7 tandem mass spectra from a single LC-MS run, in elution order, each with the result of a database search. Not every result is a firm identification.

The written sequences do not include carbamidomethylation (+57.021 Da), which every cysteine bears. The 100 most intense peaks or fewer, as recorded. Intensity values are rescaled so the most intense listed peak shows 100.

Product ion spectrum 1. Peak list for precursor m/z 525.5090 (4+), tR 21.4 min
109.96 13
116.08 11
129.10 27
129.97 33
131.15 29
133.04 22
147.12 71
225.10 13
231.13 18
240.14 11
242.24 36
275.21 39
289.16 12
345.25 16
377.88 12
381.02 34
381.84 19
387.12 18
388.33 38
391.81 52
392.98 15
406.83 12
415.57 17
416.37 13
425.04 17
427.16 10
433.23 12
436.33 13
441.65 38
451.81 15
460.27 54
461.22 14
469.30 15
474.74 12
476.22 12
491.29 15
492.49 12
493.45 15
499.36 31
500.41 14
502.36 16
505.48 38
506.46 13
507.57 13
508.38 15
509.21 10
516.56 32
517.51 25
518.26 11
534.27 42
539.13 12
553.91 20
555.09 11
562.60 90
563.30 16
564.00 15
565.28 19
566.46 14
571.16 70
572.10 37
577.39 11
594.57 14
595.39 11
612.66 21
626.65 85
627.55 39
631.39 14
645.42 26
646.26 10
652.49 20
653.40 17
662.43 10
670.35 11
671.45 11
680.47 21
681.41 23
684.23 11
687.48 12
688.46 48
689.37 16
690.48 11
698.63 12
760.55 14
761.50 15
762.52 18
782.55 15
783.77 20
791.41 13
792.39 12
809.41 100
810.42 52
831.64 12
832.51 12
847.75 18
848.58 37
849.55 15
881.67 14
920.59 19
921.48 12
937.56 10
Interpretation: M[Oxidation]REIVHVQGGQCGN[Deamidated]QIGAK (85%) or M[Oxidation]REIVHVQGGQCGNQ[Deamidated]IGAK (10%)
Calculated mass: 2098.0048 Da
Matched intensity: 29%
Explained peaks (best match): [(147.12, "y1"), (275.21, "y3"), (388.33, "y4"), (391.81, "b6++"), (433.23, "b3"), (505.48, "b8++"), (534.27, "b9++"), (562.60, "b10++"), (626.65, "b11++"), (631.39, "y6"), (645.42, "b5"), (646.26, "b5 isotope"), (688.46, "y7"), (689.37, "y7 isotope"), (782.55, "b6"), (848.58, "y8"), (849.55, "y8 isotope")]

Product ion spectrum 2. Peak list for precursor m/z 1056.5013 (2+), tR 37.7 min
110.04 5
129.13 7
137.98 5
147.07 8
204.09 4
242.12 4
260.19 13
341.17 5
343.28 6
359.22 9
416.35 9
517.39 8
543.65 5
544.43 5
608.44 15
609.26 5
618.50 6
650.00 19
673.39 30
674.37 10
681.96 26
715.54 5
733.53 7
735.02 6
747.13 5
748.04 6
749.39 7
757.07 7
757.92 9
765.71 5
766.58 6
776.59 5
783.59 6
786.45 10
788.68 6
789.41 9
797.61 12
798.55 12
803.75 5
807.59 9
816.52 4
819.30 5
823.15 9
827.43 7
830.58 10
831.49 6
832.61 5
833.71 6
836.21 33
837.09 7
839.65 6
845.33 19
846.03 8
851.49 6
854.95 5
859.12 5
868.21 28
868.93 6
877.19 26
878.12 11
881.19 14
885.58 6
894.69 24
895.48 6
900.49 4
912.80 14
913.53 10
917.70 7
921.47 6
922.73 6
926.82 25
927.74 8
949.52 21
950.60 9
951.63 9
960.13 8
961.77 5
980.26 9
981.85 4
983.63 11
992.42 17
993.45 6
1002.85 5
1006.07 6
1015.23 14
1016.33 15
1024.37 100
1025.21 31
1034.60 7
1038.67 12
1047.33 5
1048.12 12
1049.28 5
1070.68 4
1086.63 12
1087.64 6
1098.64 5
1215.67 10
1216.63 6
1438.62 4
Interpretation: TREGNDLYHEM[Oxidation]MTTGVIK selected as M+1 (90%) or TREGNDLYHEMM[Oxidation]TTGVIK selected as M+1 (10%)
Calculated mass: 2109.9823 Da
Matched intensity: 25%
Explained peaks (best match): [(110.04, "imm. H"), (129.13, "y1-H2O"), (147.07, "y1"), (260.19, "y2"), (359.22, "a3 or y3"), (416.35, "y4"), (517.39, "y5"), (608.44, "b10++"), (618.50, "y6"), (673.39, "b6"), (674.37, "b6 isotope"), (681.96, "b11++"), (749.39, "y7"), (786.45, "b7"), (877.19, "b15++"), (921.47, "a8"), (949.52, "b8"), (950.60, "b8 isotope"), (1086.63, "b9"), (1087.64, "b9 isotope"), (1215.67, "b10"), (1216.63, "b10 isotope")]

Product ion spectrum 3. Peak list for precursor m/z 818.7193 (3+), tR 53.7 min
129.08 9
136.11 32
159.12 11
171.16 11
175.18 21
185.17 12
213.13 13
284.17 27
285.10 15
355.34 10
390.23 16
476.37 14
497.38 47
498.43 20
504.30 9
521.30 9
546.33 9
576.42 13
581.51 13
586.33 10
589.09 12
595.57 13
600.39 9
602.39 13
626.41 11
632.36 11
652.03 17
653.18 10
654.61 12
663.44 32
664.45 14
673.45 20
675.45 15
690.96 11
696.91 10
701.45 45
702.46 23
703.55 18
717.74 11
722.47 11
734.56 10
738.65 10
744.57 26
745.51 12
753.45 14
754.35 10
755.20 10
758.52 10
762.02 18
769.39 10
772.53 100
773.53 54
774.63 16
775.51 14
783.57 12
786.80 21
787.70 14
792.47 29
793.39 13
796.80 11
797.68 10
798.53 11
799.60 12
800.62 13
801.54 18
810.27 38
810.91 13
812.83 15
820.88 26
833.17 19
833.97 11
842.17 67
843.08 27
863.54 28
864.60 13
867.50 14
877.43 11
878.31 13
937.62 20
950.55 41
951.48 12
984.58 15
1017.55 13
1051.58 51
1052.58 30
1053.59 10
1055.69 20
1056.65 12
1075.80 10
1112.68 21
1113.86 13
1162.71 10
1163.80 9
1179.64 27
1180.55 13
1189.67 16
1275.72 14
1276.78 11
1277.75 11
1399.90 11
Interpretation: RQPYGVAPN[Deamidated]AGYQTSAESWGTGR (99%)
Calculated mass: 2453.1360 Da
Matched intensity: 45%
Explained peaks: [(136.11, "imm. Y"), (159.12, "imm. W"), (175.18, "y1"), (390.23, "y4"), (576.42, "y5"), (602.39, "b5"), (663.44, "y6"), (664.45, "y6 isotope"), (673.45, "a6"), (701.45, "b6"), (772.53, "b7"), (773.53, "b7 isotope"), (792.47, "y7"), (812.83, "p-H2O+++"), (842.17, "y16++"), (863.54, "y8"), (864.60, "y8 isotope"), (877.43, "y17++"), (950.55, "y9"), (951.48, "y9 isotope"), (984.58, "b9"), (1051.58, "y10"), (1052.58, "y10 isotope"), (1055.69, "b10"), (1056.65, "b10 isotope"), (1112.68, "b11"), (1113.86, "b11 isotope"), (1179.64, "y11"), (1180.55, "y11 isotope"), (1275.72, "b12"), (1276.78, "b12 isotope")]

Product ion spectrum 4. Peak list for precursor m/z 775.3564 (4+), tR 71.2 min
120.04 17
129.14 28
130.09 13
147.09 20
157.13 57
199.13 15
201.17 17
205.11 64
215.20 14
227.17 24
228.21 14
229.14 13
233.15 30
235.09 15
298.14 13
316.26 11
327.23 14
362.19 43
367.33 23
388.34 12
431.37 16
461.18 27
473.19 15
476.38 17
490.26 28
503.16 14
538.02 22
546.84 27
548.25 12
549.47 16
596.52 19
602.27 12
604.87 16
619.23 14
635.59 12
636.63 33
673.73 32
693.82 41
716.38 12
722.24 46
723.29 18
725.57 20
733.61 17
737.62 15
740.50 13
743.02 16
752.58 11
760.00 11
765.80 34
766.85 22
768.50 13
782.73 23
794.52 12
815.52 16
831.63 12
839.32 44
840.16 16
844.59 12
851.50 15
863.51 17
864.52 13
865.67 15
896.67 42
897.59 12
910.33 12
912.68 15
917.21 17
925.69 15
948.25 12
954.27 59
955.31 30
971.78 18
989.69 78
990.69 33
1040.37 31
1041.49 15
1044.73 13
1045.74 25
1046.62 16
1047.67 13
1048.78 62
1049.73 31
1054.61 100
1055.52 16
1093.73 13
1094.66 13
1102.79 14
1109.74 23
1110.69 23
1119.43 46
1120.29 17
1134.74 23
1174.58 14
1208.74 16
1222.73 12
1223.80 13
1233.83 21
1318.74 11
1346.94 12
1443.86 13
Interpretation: TMEVSANQEEADDFSPHCPSIDTFLKK selected as M+2 (99%)
Calculated mass: 3095.3852 Da
Matched intensity: 38%
Explained peaks: [(120.04, "imm. F"), (147.09, "y1"), (205.11, "a2"), (215.20, "b2-H2O"), (233.15, "b2"), (362.19, "b3"), (388.34, "y3"), (461.18, "b4"), (548.25, "b5"), (604.87, "y10++"), (619.23, "b6"), (636.63, "y5 or y16+++"), (673.73, "y11++"), (716.38, "b7-NH3"), (722.24, "y12++"), (765.80, "y13++"), (839.32, "y14++"), (896.67, "y15++"), (912.68, "y24+++"), (954.27, "y16++"), (989.69, "y17++"), (1048.78, "y9"), (1049.73, "y9 isotope"), (1119.43, "b10"), (1120.29, "b10 isotope"), (1208.74, "y10"), (1318.74, "y23++")]

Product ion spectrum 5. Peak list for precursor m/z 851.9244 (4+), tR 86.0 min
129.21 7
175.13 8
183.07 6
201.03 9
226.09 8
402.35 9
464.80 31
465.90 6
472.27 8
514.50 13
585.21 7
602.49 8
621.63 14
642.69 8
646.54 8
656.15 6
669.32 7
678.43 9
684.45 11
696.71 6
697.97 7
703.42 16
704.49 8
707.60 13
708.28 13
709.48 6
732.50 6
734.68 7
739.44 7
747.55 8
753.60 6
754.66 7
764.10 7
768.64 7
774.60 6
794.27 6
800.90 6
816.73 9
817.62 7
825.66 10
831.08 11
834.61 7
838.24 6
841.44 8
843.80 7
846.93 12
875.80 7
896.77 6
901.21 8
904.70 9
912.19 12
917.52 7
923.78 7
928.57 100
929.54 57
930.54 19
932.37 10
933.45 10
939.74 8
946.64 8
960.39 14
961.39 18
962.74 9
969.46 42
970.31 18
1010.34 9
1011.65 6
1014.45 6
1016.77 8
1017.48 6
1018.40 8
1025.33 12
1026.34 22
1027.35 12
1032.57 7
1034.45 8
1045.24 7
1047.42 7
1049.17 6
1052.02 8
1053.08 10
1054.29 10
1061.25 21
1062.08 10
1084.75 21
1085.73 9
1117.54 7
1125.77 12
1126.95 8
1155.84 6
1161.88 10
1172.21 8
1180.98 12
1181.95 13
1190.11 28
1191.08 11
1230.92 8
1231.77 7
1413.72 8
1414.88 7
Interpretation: QLDKN[Deamidated]GDGLLSHQELTEGLAEAGVPQWDINR (50%) or Q[Deamidated]LDKNGDGLLSHQELTEGLAEAGVPQWDINR (30%) or QLDKNGDGLLSHQ[Deamidated]ELTEGLAEAGVPQWDINR (10%)
Explained peaks (best match): [(175.13, "y1"), (402.35, "y3"), (464.80, "y7++"), (514.50, "y8++"), (646.54, "b18+++"), (684.45, "b19+++"), (703.42, "y5"), (825.66, "b15++"), (928.57, "y7"), (929.54, "y7 isotope"), (969.46, "b18++"), (1061.25, "b20++"), (1084.75, "y9"), (1085.73, "y9 isotope"), (1125.77, "b21++"), (1155.84, "y10")]

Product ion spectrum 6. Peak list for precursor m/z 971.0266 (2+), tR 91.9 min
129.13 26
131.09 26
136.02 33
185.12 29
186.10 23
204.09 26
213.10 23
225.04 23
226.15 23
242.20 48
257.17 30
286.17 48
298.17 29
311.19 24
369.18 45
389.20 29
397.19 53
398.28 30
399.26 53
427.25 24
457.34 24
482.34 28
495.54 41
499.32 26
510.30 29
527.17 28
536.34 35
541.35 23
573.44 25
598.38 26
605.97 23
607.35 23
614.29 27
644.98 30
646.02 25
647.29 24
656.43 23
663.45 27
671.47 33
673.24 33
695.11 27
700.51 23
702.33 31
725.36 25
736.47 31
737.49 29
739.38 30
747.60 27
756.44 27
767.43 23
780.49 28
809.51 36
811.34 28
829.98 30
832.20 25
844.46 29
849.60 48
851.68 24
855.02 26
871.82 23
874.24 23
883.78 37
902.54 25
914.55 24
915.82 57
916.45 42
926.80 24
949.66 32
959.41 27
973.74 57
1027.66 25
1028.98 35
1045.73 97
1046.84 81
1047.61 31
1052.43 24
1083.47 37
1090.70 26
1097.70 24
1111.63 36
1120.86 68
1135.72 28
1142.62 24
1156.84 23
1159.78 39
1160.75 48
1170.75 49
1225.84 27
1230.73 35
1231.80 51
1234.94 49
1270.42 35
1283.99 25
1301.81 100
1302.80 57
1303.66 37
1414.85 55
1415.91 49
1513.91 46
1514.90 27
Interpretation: IQN[Deamidated]AVIAANPVLEAFGNAK (65%) or IQNAVIAAN[Deamidated]PVLEAFGNAK (10%) or something unlisted (25%)
Explained peaks (best match): [(129.13, "y1-H2O"), (242.20, "b2"), (389.20, "y4"), (499.32, "a5"), (510.30, "b5-NH3"), (527.17, "b5"), (536.34, "y5"), (607.35, "y6"), (736.47, "y7"), (849.60, "y8"), (914.55, "y18++"), (1027.66, "y10-H2O"), (1045.73, "y10"), (1046.84, "y10 isotope"), (1142.62, "y11-NH3"), (1159.78, "y11"), (1230.73, "y12"), (1301.81, "y13"), (1302.80, "y13 isotope"), (1414.85, "y14"), (1415.91, "y14 isotope"), (1513.91, "y15"), (1514.90, "y15 isotope")]

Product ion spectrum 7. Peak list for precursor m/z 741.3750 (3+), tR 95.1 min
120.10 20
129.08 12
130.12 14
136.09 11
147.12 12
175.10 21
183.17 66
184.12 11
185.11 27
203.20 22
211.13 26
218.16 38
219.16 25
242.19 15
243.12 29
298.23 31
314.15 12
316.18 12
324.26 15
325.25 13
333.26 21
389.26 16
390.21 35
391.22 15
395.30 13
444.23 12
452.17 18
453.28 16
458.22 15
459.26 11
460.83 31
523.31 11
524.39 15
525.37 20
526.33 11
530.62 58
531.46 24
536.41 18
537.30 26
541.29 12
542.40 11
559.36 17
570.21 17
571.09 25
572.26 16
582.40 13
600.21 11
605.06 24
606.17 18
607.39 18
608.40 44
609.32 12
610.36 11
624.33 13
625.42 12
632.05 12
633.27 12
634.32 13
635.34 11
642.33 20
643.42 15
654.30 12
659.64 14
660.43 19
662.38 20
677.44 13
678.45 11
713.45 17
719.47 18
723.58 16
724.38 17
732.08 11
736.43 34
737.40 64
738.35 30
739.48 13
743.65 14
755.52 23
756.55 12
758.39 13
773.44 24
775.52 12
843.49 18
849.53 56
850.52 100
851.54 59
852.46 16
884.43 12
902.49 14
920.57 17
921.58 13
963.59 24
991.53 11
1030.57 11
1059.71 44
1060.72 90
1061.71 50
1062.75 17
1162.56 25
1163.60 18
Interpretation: TTIQDTIM[Oxidation]AGNPILEAFGN[Deamidated]AK (98%)
Calculated mass: 2221.0936 Da
Matched intensity: 48%
Explained peaks: [(120.10, "imm. F"), (130.12, "y1-NH3"), (147.12, "y1"), (175.10, "a2"), (185.11, "b2-H2O"), (203.20, "b2"), (218.16, "y2"), (298.23, "b3-H2O"), (316.18, "b3"), (333.26, "y3"), (390.21, "y4"), (444.23, "b4"), (460.83, "b8++"), (530.62, "y10++"), (537.30, "y5"), (541.29, "b5-H2O"), (559.36, "b5"), (608.40, "y6"), (609.32, "y6 isotope"), (642.33, "b6-H2O"), (660.43, "b6"), (737.40, "y7"), (738.35, "y7 isotope"), (743.65, "b14++"), (773.44, "b7"), (843.49, "b16++"), (850.52, "y8"), (851.54, "y8 isotope"), (902.49, "b8-H2O"), (963.59, "y9"), (991.53, "b9"), (1060.72, "y10"), (1061.71, "y10 isotope"), (1162.56, "b11"), (1163.60, "b11 isotope")]

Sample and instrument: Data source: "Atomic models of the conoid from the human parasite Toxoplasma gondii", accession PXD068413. Biological source: Toxoplasma gondii. Digestion enzyme: trypsin. The instrument in this experiment was Orbitrap Eclipse. Expect fragment mass errors of up to 0.5 m/z.